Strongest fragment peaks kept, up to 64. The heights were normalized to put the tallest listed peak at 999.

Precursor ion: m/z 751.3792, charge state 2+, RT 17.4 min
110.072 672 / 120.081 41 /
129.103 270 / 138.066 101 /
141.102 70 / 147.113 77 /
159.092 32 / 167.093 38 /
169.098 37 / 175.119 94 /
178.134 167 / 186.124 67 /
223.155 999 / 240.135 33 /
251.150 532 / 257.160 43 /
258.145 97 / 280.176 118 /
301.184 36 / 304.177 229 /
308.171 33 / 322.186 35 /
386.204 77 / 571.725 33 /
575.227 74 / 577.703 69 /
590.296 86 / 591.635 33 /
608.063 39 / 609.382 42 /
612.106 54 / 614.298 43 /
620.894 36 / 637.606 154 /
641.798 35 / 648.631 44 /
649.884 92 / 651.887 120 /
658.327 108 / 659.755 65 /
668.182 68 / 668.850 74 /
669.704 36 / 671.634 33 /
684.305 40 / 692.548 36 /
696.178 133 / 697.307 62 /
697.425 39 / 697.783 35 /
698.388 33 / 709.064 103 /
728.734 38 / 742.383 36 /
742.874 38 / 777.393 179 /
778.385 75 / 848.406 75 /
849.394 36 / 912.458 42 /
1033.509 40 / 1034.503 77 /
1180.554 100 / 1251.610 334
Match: HIAFSGNK(cam)WEQK (confidence 70%) / another sequence or form (confidence 30%)
Measured neutral mass: 1500.744 Da
Peaks accounted for: imm(H) 110.07 | imm(F) 120.08 | y1-H2O 129.10 | y1 147.11 | imm(W) 159.09 | a2 223.16 | b2 251.15 | y2-H2O 257.16 | y2-NH3 258.15 | b3-H2O 304.18 | b3 322.19 | y3-H2O 386.20 | y4 590.30 | b10^2+ 614.30 | precursor-H2O^2+ 742.38 | precursor-NH3^2+ 742.87 | b8 912.46 | y8 1033.51 | y10 1251.61

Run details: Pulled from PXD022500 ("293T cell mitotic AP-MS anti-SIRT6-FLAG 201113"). The sample under study is from Homo sapiens. Experimental condition: strain: HEK293T; material: cells; treatment: paclitaxel (mitotic arrest); time: mitosis; medium: DMEM with 10% fetal bovine serum; extract: anti-FLAG immunoprecipitation, in-gel digest. The peptides result from digestion with trypsin. Mass spectrometer: Q Exactive HF. Fragmentation method: HCD.